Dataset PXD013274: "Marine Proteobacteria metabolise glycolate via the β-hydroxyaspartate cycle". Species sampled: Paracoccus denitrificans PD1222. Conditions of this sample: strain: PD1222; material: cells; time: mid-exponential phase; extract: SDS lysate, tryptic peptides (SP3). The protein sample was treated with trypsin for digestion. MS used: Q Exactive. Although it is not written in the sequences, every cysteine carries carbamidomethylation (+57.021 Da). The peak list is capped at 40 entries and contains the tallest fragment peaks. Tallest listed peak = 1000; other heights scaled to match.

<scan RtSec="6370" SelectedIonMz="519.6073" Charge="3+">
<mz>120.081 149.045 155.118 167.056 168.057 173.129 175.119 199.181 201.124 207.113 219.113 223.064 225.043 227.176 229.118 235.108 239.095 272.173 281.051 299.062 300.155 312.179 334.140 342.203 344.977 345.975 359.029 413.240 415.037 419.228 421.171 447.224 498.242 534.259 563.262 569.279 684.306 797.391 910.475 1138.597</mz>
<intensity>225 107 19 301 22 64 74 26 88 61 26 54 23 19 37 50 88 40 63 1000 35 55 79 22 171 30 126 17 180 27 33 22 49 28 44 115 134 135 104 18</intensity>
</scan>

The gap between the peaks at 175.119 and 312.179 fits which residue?
A difference of 137.060 is observed; it matches histidine (H), residue mass 137.059.

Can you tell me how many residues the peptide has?
Residues: 14.

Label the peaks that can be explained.
175.119 [y1] | 312.179 [y2] | 498.242 [y4] | 569.279 [y5] | 684.306 [y6] | 797.391 [y7] | 910.475 [y8] | 201.124 [b2] | 419.228 [b4] | 534.259 [b5] | 334.140 [y6-NH3 2+] | 447.224 [y8-NH3 2+] | 173.129 [a2] | 300.155 [ADI internal] | 342.203 [DII internal] | 413.240 [ADII internal] | 421.171 [SFAD internal] | 120.081 [imm. F]

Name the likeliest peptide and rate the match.
LSFADIILDAGEHR, probability 0.99

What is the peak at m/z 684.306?
The ion y6 gives the peak at m/z 684.306; it corresponds to the last 6 residues (DAGEHR), charge 1+.

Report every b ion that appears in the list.
b2, b4 and b5.

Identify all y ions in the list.
y1, y2, y4, y5, y6, y7 and y8.

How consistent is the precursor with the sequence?
The error is +0.4 ppm relative to the theoretical m/z of 519.6071.